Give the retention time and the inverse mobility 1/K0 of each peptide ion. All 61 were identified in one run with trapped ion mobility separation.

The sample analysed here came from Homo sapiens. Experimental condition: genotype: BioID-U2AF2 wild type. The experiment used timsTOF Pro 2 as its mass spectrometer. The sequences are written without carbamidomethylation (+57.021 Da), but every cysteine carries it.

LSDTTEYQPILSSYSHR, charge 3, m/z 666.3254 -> 1/K0 0.954, RT 59.4 min
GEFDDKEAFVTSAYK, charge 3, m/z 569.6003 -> 1/K0 0.878, RT 57.8 min
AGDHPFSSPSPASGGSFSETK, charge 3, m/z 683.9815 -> 1/K0 0.892, RT 45.8 min
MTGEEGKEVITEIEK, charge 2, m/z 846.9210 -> 1/K0 1.119, RT 55.1 min
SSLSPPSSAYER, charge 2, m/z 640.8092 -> 1/K0 0.965, RT 41.0 min
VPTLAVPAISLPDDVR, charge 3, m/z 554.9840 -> 1/K0 0.913, RT 88.1 min
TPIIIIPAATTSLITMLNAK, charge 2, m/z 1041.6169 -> 1/K0 1.245, RT 104.8 min
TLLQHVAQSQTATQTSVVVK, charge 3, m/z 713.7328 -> 1/K0 1.004, RT 56.0 min
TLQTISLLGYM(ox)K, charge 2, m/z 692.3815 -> 1/K0 1.018, RT 71.8 min
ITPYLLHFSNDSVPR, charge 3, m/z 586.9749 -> 1/K0 0.898, RT 70.5 min
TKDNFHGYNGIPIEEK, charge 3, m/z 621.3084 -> 1/K0 0.904, RT 47.0 min
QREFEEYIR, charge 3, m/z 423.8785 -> 1/K0 0.796, RT 43.7 min
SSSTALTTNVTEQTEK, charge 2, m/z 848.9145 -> 1/K0 1.098, RT 41.6 min
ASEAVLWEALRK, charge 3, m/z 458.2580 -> 1/K0 0.808, RT 63.9 min
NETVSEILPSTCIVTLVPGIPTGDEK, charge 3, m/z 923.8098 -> 1/K0 1.020, RT 98.7 min
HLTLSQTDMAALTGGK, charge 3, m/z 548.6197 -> 1/K0 0.891, RT 60.8 min
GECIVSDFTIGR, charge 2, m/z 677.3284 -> 1/K0 1.004, RT 69.1 min
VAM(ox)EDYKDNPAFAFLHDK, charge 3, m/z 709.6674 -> 1/K0 0.984, RT 66.2 min
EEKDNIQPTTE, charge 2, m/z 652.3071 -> 1/K0 0.953, RT 32.2 min
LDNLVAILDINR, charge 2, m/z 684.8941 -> 1/K0 0.978, RT 89.1 min
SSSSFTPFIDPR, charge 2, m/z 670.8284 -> 1/K0 0.993, RT 67.8 min
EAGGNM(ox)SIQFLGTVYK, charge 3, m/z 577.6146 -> 1/K0 0.861, RT 71.2 min
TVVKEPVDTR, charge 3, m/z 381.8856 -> 1/K0 0.782, RT 30.1 min
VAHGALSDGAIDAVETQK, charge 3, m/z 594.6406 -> 1/K0 0.936, RT 50.1 min
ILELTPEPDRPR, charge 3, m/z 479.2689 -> 1/K0 0.853, RT 51.4 min
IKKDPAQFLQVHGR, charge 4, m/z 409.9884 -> 1/K0 0.801, RT 38.3 min
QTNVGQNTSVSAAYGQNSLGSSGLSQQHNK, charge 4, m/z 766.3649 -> 1/K0 1.072, RT 50.0 min
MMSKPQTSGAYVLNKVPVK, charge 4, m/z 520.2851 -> 1/K0 0.929, RT 52.9 min
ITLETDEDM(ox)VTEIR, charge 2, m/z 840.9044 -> 1/K0 1.094, RT 62.6 min
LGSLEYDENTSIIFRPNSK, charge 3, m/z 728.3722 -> 1/K0 0.985, RT 69.7 min
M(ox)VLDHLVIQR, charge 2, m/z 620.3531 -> 1/K0 0.977, RT 54.9 min
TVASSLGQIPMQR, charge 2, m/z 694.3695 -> 1/K0 1.003, RT 59.1 min
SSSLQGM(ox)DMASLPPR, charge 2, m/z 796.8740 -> 1/K0 1.059, RT 54.6 min
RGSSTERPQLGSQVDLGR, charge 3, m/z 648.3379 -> 1/K0 0.920, RT 38.5 min
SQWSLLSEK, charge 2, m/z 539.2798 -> 1/K0 0.884, RT 59.5 min
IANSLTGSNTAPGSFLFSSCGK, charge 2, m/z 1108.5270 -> 1/K0 1.234, RT 77.9 min
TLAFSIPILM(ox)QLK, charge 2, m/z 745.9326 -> 1/K0 1.031, RT 99.1 min
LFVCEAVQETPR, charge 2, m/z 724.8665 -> 1/K0 1.015, RT 59.7 min
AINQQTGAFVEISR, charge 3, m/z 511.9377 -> 1/K0 0.837, RT 58.0 min
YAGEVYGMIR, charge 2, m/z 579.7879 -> 1/K0 0.922, RT 57.0 min
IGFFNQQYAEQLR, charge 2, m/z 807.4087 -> 1/K0 1.088, RT 73.4 min
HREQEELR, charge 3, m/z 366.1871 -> 1/K0 0.729, RT 34.4 min
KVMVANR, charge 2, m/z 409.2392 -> 1/K0 0.773, RT 47.1 min
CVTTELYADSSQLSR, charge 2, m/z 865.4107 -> 1/K0 1.105, RT 60.4 min
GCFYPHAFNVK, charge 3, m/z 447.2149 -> 1/K0 0.855, RT 53.0 min
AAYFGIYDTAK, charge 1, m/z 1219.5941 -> 1/K0 1.422, RT 61.3 min
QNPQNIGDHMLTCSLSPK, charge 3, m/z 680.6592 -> 1/K0 0.917, RT 58.1 min
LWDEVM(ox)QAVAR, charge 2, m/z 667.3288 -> 1/K0 0.974, RT 63.1 min
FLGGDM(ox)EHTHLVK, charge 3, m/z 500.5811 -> 1/K0 0.824, RT 37.0 min
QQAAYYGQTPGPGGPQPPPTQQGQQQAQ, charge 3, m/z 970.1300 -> 1/K0 1.022, RT 53.9 min
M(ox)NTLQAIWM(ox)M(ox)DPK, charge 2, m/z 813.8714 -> 1/K0 1.070, RT 67.1 min
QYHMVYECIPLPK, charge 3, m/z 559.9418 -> 1/K0 0.903, RT 67.4 min
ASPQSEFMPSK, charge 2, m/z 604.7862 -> 1/K0 0.911, RT 44.3 min
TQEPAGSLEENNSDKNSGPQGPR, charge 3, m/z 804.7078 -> 1/K0 0.967, RT 32.1 min
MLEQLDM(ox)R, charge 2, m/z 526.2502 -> 1/K0 0.891, RT 44.7 min
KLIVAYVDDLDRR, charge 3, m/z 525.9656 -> 1/K0 0.855, RT 59.2 min
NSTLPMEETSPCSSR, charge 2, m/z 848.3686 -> 1/K0 1.105, RT 46.0 min
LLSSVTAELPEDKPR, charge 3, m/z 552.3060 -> 1/K0 0.880, RT 57.7 min
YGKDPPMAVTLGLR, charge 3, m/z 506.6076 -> 1/K0 0.837, RT 61.7 min
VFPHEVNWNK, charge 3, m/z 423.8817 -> 1/K0 0.776, RT 46.9 min
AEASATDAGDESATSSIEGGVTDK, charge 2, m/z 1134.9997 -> 1/K0 1.249, RT 49.7 min